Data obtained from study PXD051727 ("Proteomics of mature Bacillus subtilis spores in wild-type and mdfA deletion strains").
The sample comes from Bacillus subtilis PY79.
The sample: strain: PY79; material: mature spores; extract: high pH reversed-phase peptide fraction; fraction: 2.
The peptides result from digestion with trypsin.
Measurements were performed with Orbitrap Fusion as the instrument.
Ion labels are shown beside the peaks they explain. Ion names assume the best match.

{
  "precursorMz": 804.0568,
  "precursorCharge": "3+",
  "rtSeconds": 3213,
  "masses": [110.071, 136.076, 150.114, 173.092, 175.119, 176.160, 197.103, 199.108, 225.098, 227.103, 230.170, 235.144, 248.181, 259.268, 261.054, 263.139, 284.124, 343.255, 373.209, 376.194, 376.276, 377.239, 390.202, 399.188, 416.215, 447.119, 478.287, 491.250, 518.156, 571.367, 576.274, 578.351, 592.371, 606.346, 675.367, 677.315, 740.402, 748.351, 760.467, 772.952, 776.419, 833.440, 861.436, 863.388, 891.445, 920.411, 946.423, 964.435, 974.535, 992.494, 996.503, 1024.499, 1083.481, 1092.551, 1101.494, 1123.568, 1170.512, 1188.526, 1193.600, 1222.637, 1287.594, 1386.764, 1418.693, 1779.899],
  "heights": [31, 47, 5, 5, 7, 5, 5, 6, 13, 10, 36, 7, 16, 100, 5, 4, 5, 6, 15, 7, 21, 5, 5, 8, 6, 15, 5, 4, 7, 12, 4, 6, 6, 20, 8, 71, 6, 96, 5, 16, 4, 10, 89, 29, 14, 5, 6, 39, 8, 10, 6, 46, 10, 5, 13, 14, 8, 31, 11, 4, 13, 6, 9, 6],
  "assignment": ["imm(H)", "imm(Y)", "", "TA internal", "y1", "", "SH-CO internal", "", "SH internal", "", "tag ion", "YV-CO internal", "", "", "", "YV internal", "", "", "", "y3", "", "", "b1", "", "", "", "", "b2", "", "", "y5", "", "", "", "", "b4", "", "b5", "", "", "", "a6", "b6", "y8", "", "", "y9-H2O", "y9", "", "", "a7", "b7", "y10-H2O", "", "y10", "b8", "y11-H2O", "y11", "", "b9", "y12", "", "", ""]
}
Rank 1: (+229.16)-C(+57.02)TADAIYVVSHTGETAENSR (confidence 0.98)
Modified residues: a TMT 6/10/11-plex tag on the N-terminus and carbamidomethylation on C1; Calculated mass: 2409.1433 Da; Precursor mass error: +2.2 ppm; Bond coverage: 14 of 19; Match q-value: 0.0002; Organism: Bacillus subtilis; Measured neutral mass: 2409.149 Da; Stretches of unproven order: A3-D4, G13-T15, A16-E17, N18-S19